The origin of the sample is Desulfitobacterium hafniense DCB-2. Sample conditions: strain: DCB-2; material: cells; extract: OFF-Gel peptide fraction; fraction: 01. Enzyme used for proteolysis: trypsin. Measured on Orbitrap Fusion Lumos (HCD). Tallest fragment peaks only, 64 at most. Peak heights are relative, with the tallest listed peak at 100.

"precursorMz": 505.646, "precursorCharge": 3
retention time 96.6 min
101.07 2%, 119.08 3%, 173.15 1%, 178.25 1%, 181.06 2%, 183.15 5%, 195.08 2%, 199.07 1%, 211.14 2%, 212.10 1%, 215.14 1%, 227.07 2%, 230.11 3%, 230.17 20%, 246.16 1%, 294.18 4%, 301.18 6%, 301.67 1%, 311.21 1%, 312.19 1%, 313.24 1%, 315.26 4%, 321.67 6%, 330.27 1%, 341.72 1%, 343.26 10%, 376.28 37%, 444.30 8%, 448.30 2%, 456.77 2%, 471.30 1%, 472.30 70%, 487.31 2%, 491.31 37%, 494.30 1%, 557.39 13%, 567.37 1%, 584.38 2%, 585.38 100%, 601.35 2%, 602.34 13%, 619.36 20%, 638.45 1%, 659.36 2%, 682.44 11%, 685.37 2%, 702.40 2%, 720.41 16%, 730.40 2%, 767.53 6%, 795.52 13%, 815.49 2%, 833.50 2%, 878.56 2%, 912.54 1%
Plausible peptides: {"(+229.16)-LELPLTQDK(+229.16)": "confident, 99%"}
Modifications: a TMT 6/10/11-plex tag on the N-terminus and a TMT 6/10/11-plex tag on K9 | Chemical formula: C63[13C]8H121N13[15N]2O20 | Intensity explained: 92% | Bond coverage: 8 of 8 | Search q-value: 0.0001 | Precursor neutral mass: 1513.916 Da | Order taken from the database: none
Peak identities: [(101.07, "immonium Q"), (183.15, "LP-CO internal"), (211.14, "LP internal"), (212.10, "TQ-H2O internal"), (215.14, "LT internal"), (230.11, "TQ internal"), (230.17, "intact tag"), (246.16, "y(2)(2+)"), (294.18, "PLT-H2O internal"), (301.18, "y(3)-H2O(2+)"), (301.67, "y(3)-NH3(2+)"), (312.19, "PLT internal"), (315.26, "a(1)"), (343.26, "b(1)"), (376.28, "y(1)"), (444.30, "a(2)"), (456.77, "y(6)-H2O(2+)"), (472.30, "b(2)"), (491.31, "y(2)"), (557.39, "a(3)"), (567.37, "b(3)-H2O"), (585.38, "b(3)"), (601.35, "y(3)-H2O"), (602.34, "y(3)-NH3"), (619.36, "y(3)"), (682.44, "b(4)"), (702.40, "y(4)-H2O"), (720.41, "y(4)"), (767.53, "a(5)"), (795.52, "b(5)"), (815.49, "y(5)-H2O"), (833.50, "y(5)"), (878.56, "b(6)-H2O"), (912.54, "y(6)-H2O")]